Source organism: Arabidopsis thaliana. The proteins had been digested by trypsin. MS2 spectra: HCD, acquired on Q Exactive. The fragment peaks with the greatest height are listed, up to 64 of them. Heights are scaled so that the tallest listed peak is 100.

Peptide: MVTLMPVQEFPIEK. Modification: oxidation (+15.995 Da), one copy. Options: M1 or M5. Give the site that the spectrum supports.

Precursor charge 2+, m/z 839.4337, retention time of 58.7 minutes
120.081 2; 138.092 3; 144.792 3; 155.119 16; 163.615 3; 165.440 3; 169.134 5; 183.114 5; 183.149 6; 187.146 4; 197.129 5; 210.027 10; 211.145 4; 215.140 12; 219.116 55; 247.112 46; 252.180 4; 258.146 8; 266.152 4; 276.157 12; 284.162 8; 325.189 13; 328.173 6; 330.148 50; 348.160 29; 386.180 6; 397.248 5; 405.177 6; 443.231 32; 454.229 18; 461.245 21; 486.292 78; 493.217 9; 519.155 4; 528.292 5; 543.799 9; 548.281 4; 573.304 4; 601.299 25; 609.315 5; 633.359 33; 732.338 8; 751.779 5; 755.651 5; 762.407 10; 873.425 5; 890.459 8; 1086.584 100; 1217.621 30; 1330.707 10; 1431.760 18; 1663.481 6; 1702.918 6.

The answer is M1, corresponding to M[Oxidation]VTLMPVQEFPIEK. Localization to M1 is in line with b2 at 247.112, b3 at 348.160 and y10 at 1217.621; localization to M5 is not.

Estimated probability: 0.99
Assignments:
- imm. F, 120.081
- int(PV-CO), 169.134
- b2-CH4SO, 183.114
- int(PI-CO), 183.149
- int(TL-CO), 187.146
- int(PV), 197.129
- int(PI), 211.145
- int(TL), 215.140
- a2, 219.116
- b2, 247.112
- y2-H2O, 258.146
- y2, 276.157
- b3-CH4SO, 284.162
- int(PVQ), 325.189
- b3-H2O, 330.148
- b3, 348.160
- b4-CH4SO, 397.248
- int(QEF), 405.177
- b4-H2O, 443.231
- int(PVQE), 454.229
- b4, 461.245
- y4, 486.292
- y9²⁺, 543.799
- int(PVQEF), 601.299
- y10²⁺, 609.315
- y5, 633.359
- y6, 762.407
- y7-NH3, 873.425
- y7, 890.459
- y9, 1086.584
- y10, 1217.621
- y11, 1330.707
- y12, 1431.760